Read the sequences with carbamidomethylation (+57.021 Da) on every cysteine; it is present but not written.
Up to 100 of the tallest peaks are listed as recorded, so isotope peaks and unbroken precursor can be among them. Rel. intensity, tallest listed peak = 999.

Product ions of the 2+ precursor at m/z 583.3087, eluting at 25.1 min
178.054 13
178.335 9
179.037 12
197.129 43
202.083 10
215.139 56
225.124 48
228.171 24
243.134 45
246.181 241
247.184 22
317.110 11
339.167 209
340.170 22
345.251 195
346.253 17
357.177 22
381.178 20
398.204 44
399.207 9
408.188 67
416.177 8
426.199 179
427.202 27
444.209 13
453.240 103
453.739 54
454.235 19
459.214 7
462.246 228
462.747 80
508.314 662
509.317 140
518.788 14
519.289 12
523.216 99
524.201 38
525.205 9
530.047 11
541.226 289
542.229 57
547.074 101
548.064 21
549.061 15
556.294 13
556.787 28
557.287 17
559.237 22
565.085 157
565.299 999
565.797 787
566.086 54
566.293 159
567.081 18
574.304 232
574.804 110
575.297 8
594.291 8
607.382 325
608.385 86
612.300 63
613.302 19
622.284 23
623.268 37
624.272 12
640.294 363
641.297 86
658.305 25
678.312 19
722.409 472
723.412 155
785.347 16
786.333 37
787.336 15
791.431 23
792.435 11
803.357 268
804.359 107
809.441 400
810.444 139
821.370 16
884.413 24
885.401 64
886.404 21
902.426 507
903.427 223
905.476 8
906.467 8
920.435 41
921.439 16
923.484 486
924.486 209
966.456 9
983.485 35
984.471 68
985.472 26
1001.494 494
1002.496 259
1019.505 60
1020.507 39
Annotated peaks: 246.18 (y(2)) | 345.25 (y(3)) | 508.31 (y(4)) | 607.38 (y(5)) | 722.41 (y(6)) | 809.44 (y(7)) | 923.48 (y(8)) | 462.25 (y(8)++) | 518.79 (y(9)++) | 243.13 (b(2)) | 357.18 (b(3)) | 444.21 (b(4)) | 559.24 (b(5)) | 658.31 (b(6)) | 821.37 (b(7)) | 920.44 (b(8)) | 1019.51 (b(9)) | 228.17 (y(2)-H2O) | 791.43 (y(7)-H2O) | 905.48 (y(8)-H2O) | 453.24 (y(8)-H2O++) | 225.12 (b(2)-H2O) | 339.17 (b(3)-H2O) | 426.20 (b(4)-H2O) | 541.23 (b(5)-H2O) | 640.29 (b(6)-H2O) | 803.36 (b(7)-H2O) | 902.43 (b(8)-H2O) | 1001.49 (b(9)-H2O) | 215.14 (a(2)) | 574.30 (p-H2O++) | 202.08 (internal NS) | 317.11 (internal NSD) | 416.18 (internal NSDV) | 247.18 (y(2) iso1) | 340.17 (b(3)-H2O iso1) | 346.25 (y(3) iso1) | 427.20 (b(4)-H2O iso1) | 453.74 (y(8)-H2O++ iso1) | 462.75 (y(8)++ iso1) | 509.32 (y(4) iso1) | 519.29 (y(9)++ iso1) | 542.23 (b(5)-H2O iso1) | 574.80 (p-H2O++ iso1) | 608.39 (y(5) iso1) | 641.30 (b(6)-H2O iso1) | 723.41 (y(6) iso1) | 792.44 (y(7)-H2O iso1) | 804.36 (b(7)-H2O iso1) | 810.44 (y(7) iso1) | 903.43 (b(8)-H2O iso1) | 921.44 (b(8) iso1) | 924.49 (y(8) iso1) | 1002.50 (b(9)-H2O iso1) | 1020.51 (b(9) iso1)
Sequence: ELNSDVYVVK
P(correct): 99%
PTMs: none; Formula: C52H84N12O18; Monoisotopic mass: 1164.6027 Da; Mass error: +0.2 ppm; Share of listed intensity explained: 71%; Bonds covered: 9 of 9; Order taken from the database: none

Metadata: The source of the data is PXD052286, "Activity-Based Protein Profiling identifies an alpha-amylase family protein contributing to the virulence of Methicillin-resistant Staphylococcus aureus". The analysed material came from Staphylococcus aureus. Experimental condition: strain: USA300 JE2; material: cells; medium: tryptic soy agar with 100 mM MgCl2; time: 24 h growth; extract: streptavidin enrichment of probe-labelled proteins. Enzyme: trypsin. The instrument in this experiment was LTQ Orbitrap; ions were fragmented by CID.